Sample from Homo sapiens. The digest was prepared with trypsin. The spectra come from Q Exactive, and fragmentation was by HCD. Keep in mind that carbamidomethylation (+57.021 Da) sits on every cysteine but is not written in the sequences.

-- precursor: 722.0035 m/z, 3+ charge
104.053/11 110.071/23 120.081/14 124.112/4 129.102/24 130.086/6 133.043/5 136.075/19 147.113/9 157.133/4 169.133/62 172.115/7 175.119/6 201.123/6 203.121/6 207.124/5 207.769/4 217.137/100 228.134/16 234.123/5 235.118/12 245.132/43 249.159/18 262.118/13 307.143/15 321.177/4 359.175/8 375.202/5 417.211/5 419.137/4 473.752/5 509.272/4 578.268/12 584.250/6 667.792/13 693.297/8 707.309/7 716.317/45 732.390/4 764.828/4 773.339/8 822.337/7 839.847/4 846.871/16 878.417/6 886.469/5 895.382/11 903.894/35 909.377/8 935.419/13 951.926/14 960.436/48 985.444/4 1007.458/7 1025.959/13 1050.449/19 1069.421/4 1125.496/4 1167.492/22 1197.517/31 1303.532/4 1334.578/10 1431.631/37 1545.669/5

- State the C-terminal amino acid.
  Lysine, i.e. K.

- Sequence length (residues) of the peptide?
  A total of 17 residues.

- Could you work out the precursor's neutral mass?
  A neutral mass of 2162.989 Da follows from (m/z − 1.00728) × 3.

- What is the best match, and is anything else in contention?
  IMINFNPHFDLEDRDCK (high, 99%)

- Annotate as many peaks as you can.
  217.137 a2+, 960.436 y15++, 716.317 y11++, 245.132 b2+, 1431.631 y11+, 903.894 y14++, 1197.517 y9+, 129.102 y1-H2O+, 110.071 immonium H, 1050.449 y8+, 228.134 int. IN, 846.871 y13++, 307.143 y2+, 951.926 y15-NH3++, 120.081 immonium F, 262.118 int. NF, 1025.959 y16++, 667.792 y10++, 935.419 y7+, 235.118 int. PH, 578.268 y4+, 104.053 immonium M, 895.382 y14-NH3++, 1334.578 y10+, 147.113 y1+, 693.297 y5+, 773.339 y12++, 359.175 int. MIN, 822.337 y6+, 707.309 y11-H2O++, 130.086 y1-NH3+, 375.202 int. INF, 133.043 immonium C(cam), 1545.669 y12+, 234.123 int. NF-CO, 207.124 int. PH-CO, 764.828 y12-NH3++

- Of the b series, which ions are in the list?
  b2.

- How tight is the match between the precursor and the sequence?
  Referenced to the computed m/z of 722.0032, the error is +0.4 ppm.